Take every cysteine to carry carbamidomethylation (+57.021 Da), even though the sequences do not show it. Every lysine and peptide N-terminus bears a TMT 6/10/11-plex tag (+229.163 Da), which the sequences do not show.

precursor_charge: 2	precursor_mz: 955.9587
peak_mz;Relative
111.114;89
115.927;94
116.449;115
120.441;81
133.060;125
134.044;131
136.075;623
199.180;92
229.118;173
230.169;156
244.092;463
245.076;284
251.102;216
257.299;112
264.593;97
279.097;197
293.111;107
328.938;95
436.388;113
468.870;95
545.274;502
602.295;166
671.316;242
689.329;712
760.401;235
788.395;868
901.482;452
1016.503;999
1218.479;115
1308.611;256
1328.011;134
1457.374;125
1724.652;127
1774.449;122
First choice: AEDGSVIDYELIDQD (99%)
Modified residues: only the fixed ones | Chemical formula: C79[13C]4H128N17[15N]O33 | Calculated monoisotopic mass: 1909.8996 Da | Mass error: +1.7 ppm | Intensity explained: 80% | Backbone bonds with an ion: 8 of 14 | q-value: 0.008 | Specificity: one end was not made by the enzyme | Stretches of unproven order: A1-D3, Y9-E10, L11-Q14
Fragment matches: y1 (134.044), imm Y (136.075), int. ID (229.118), intact tag (230.169), y2-H2O (244.092), y2-NH3 (245.076), int. DY-CO (251.102), int. DY (279.097), int. YE (293.111), b3 (545.274), b4 (602.295), b5-H2O (671.316), b5 (689.329), a6 (760.401), b6 (788.395), b7 (901.482), b8 (1016.503), b10 (1308.611)

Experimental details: The sample comes from Homo sapiens. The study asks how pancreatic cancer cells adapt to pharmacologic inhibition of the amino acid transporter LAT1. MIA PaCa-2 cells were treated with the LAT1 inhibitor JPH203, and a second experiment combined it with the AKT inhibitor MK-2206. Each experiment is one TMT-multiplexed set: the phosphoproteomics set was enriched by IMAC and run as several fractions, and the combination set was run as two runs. Conditions of this sample: strain: MIA PaCa-2; material: cells. Proteolytic enzyme: trypsin. Measurements were performed with Q Exactive as the instrument.